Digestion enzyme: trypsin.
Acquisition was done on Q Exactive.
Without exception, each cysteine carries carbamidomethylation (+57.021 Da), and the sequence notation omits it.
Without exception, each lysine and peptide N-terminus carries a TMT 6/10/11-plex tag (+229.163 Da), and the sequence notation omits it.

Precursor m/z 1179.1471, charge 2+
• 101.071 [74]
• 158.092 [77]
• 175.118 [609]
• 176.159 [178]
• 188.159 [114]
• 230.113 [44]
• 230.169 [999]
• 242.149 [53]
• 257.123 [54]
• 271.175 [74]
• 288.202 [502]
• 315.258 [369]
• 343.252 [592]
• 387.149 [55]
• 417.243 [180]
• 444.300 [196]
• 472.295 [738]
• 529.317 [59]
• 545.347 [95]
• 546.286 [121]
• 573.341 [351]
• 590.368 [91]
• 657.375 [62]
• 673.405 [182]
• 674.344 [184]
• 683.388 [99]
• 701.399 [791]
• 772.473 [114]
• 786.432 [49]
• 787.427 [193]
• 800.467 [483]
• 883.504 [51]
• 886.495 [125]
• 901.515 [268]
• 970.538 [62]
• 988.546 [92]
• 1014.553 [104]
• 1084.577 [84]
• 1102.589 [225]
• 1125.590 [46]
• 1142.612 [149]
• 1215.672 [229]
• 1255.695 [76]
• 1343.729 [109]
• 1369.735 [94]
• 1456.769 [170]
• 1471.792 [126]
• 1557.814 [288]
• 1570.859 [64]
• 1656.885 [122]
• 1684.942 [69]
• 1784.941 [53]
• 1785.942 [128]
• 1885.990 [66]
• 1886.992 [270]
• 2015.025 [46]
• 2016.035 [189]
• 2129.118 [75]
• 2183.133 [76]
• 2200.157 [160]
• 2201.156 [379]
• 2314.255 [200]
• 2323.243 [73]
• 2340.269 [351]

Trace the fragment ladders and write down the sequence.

The precursor has m/z 1179.1471 and charge 2+, which gives a neutral mass of 2356.280 Da.

y ions: C-terminus first, starting mass water plus a proton (19.018):
y1 175.118: +156.100 = R
y2 288.202: +113.084 = L/I
y3 417.243: +129.041 = E
y4 546.286: +129.043 = E
y5 674.344: +128.058 = Q
y6 787.427: +113.083 = L/I
y7 886.495: +99.068 = V
y8 1014.553: +128.058 = Q
y9 1142.612: +128.059 = Q
y10 1255.695: +113.083 = L/I
y11 1369.735: +114.040 = N
y12 1456.769: +87.034 = S
y13 1557.814: +101.045 = T
y14 1656.885: +99.071 = V
y15 1784.941: +128.056 = Q
y16 1885.990: +101.049 = T
y17 2015.025: +129.035 = E
How far from the last y ion to MH+? 342.26 = L/I with the terminal +229.16

Stepping through the b ions from the N-terminus, beginning from a proton (1.007):
b1 343.252: +342.245 = L/I with the terminal +229.16
b2 472.295: +129.043 = E
b3 573.341: +101.046 = T
b4 701.399: +128.058 = Q
b5 800.467: +99.068 = V
b6 901.515: +101.048 = T
b7 988.546: +87.031 = S
b8 1102.589: +114.043 = N
b9 1215.672: +113.083 = L/I
b10 1343.729: +128.057 = Q
b11 1471.792: +128.063 = Q
b12 1570.859: +99.067 = V

Assigned peptide LETQVTSNIQQVIQEEIR, theoretical mass 2356.280 Da. The ladders do not distinguish L from I.

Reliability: almost certain
Annotated peaks: 230.17 whole tag | 701.40 b4 | 472.30 b2 | 175.12 y1 | 343.25 b1 | 288.20 y2 | 800.47 b5 | 315.26 a1 | 573.34 b3 | 1557.81 y13 | 901.52 b6 | 1215.67 b9 | 1102.59 b8 | 444.30 a2 | 787.43 y6 | 674.34 y5 | 673.41 a4 | 417.24 y3 | 1456.77 y12 | 1142.61 y9 | 1471.79 b11 | 886.50 y7 | 1656.89 y14 | 546.29 y4 | 772.47 a5 | 1343.73 b10 | 1014.55 y8 | 683.39 b4-H2O | 545.35 a3 | 1369.74 y11 | 988.55 b7 | 1084.58 b8-H2O | 158.09 y1-NH3 | 1255.70 y10 | 271.18 y2-NH3 | 101.07 imm Q | 1885.99 y16 | 1570.86 b12 | 970.54 b7-H2O | 387.15 internal QEE | 257.12 internal QQ | 1784.94 y15 | 242.15 internal IQ | 883.50 b6-H2O | 2015.03 y17 | 1125.59 y9-NH3 | 230.11 internal TQ